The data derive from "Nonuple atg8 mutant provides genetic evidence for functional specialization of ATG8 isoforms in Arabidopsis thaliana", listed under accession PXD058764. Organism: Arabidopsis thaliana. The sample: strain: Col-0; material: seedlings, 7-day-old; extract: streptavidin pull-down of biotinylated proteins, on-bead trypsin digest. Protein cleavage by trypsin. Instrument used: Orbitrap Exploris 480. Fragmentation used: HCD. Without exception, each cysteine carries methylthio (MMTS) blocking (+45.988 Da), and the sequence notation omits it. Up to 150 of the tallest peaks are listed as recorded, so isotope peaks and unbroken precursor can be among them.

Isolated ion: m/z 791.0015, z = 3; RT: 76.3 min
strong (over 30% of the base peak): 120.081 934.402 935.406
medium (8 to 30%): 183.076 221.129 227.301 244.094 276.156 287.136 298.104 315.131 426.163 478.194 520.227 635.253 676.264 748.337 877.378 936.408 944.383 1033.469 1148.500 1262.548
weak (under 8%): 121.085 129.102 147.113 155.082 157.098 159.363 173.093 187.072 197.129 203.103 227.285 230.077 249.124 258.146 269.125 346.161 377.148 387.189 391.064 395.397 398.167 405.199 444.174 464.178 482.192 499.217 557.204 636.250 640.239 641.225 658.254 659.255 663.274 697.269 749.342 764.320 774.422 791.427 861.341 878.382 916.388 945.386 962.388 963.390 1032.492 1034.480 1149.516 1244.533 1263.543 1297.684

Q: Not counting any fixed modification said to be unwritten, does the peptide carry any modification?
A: No modification to report.

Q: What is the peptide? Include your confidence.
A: EADQMTGQTFNDVGEIDDEEK - 99%

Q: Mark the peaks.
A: imm F 120.081, imm F isotope 121.085, y1-H2O 129.102, y1 147.113, internal-VG 157.098, a2 173.093, b2-H2O 183.076, internal-AD 187.072, y3++ 203.103, internal-TF-CO 221.129, internal-ND 230.077, internal-DQ 244.094, internal-TF 249.124, y2-H2O 258.146, internal-TGQ-H2O 269.125, y2 276.156, internal-TGQ 287.136, b3-H2O 298.104, internal-ADQ 315.131, internal-FND 377.148, y3-H2O 387.189, y3 405.199, b4-H2O 426.163, b4 444.174, internal-TFND 478.194, y4 520.227, b5-H2O 557.204, y5 635.253, b6-H2O 658.254, b6 676.264, y6 748.337, y6 isotope 749.342, b8 861.341, y7 877.378, y7 isotope 878.382, y8-H2O 916.388, y8 934.402, y8 isotope 935.406, y8 2nd isotope 936.408, b9-H2O 944.383, b9-H2O isotope 945.386, b9 962.388, b9 isotope 963.390, y9 1033.469, y9 isotope 1034.480, y10 1148.500, y11-H2O 1244.533, y11 1262.548, y11 isotope 1263.543

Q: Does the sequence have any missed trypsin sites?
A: Zero missed sites.

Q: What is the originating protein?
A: Late embryogenesis abundant protein At3g53040 (At3g53040, Q9LF88), residues 449 to 469 (other genes whose proteins hold it: 3).

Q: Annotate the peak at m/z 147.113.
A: That's y1 at m/z 147.113, in other words the last residue (K), charge 1+.